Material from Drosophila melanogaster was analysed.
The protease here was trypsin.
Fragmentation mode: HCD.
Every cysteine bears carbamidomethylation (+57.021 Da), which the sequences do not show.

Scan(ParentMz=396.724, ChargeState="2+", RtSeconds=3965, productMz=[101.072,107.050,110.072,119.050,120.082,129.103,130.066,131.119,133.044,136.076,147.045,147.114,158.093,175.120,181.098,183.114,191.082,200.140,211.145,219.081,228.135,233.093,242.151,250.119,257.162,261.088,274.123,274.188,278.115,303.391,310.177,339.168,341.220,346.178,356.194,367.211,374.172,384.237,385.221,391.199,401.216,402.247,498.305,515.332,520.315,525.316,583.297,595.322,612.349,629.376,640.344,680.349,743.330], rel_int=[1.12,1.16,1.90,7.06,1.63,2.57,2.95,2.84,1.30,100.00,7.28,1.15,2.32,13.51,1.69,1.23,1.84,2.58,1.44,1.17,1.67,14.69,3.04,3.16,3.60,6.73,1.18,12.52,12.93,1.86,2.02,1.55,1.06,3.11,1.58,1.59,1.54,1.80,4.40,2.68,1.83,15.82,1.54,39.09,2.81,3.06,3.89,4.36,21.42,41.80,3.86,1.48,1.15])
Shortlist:
- NYLGAVR	0.75
- YNLGAVR	0.15
Neutral mass: 791.433 Da
Peak assignments for the first candidate: 175.120: y1, 274.188: y2, 402.247: y4, 515.332: y5, 278.115: b2, 391.199: b3, 158.093: y1-NH3, 257.162: y2-NH3, 384.237: y4-H2O, 385.221: y4-NH3, 498.305: y5-NH3, 261.088: b2-NH3, 374.172: b3-NH3, 250.119: a2, 228.135: int(GAV), 242.151: int(LGA), 341.220: int(LGAV), 136.076: imm. Y